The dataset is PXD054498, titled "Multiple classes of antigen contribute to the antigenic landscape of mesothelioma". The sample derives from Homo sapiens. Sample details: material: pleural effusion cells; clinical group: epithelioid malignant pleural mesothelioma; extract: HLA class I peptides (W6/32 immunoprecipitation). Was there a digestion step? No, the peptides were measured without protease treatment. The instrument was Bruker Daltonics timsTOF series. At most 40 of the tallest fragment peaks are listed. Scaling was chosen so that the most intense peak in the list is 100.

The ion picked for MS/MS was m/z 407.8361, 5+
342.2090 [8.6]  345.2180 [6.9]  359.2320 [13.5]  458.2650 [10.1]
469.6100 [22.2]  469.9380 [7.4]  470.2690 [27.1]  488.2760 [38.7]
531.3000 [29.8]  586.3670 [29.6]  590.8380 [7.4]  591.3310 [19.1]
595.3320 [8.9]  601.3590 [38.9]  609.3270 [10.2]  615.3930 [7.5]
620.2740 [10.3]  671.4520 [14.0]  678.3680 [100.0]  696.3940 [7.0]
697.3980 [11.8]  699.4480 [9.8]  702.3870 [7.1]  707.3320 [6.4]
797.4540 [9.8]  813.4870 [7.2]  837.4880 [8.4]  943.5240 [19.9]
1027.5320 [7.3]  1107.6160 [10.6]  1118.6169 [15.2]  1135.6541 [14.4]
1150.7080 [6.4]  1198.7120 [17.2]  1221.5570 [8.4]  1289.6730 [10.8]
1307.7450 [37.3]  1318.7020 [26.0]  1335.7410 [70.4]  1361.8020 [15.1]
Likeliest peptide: SIRTKLQNKEHVIEALR (firm, 99%)
Modifications: none | Chemical formula: C88H155N29O26 | Explained intensity: 51% | Cleavages seen: 8 of 16 | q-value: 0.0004 | From protein: Large ribosomal subunit protein uL16 (RPL10, P27635) | Protein positions: 137-153 | Neutral mass: 2034.144 Da | Stretches of unproven order: S1-T4, Q7-E10, A15-R17
Peak identities: 359.2320 -> y3 | 488.2760 -> y4 | 601.3590 -> y5 | 837.4880 -> y7 | 458.2650 -> b4 | 586.3670 -> b5 | 699.4480 -> b6 | 1198.7120 -> b10 | 1335.7410 -> b11 | 342.2090 -> y3-NH3 | 470.2690 -> y4-H2O | 590.8380 -> b10-H2O 2+ | 591.3310 -> b10-NH3 2+ | 1318.7020 -> b11-NH3 | 671.4520 -> a6 | 1307.7450 -> a11